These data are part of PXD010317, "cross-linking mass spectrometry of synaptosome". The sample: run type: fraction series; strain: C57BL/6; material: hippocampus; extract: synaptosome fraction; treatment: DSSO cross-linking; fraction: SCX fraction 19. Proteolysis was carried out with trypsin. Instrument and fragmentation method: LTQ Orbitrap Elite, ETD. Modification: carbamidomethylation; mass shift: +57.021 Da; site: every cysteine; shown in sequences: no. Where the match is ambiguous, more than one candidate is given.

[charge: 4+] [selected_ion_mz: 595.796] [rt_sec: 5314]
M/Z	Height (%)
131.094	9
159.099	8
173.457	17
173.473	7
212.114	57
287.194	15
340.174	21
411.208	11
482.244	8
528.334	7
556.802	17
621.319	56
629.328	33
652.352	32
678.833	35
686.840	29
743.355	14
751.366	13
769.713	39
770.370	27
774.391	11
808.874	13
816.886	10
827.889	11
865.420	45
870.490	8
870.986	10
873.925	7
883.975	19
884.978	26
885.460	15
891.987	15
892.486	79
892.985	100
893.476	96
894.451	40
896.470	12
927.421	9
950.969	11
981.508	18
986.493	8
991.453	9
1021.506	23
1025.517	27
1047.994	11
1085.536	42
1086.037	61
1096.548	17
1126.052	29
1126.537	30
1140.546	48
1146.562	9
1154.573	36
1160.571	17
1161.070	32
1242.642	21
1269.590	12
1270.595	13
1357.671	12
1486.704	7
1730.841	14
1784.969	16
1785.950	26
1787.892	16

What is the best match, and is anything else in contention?
GHQAALGLMEDEQEQAQQLRK
Estimated confidence: very strong, 99%

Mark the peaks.
1086.037: z19^2 M+1 | 212.114: c2 | 621.319: z10^2 | 1140.546: c11 | 865.420: z14^2 | 1085.536: z19^2 | 769.713: z20^3 | 678.833: z11^2 | 652.352: c7 | 1126.052: c20^2 | 1025.517: c10 | 1021.506: z18^2 | 340.174: c3 | 1242.642: z10+H | 556.802: z9^2 | 287.194: z2 | 743.355: z12^2 | 1730.841: z14+H | 808.874: z13^2 | 1270.595: c12 M+1 | 1269.590: c12 | 896.470: c9 | 1357.671: z11+H | 411.208: c4 | 1047.994: c19^2 | 927.421: c17^2 | 131.094: z1 | 991.453: c18^2 | 482.244: c5 | 1486.704: z12+H | 528.334: z4

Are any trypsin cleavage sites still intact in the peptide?
Yes; the enzyme missed 1, after R20.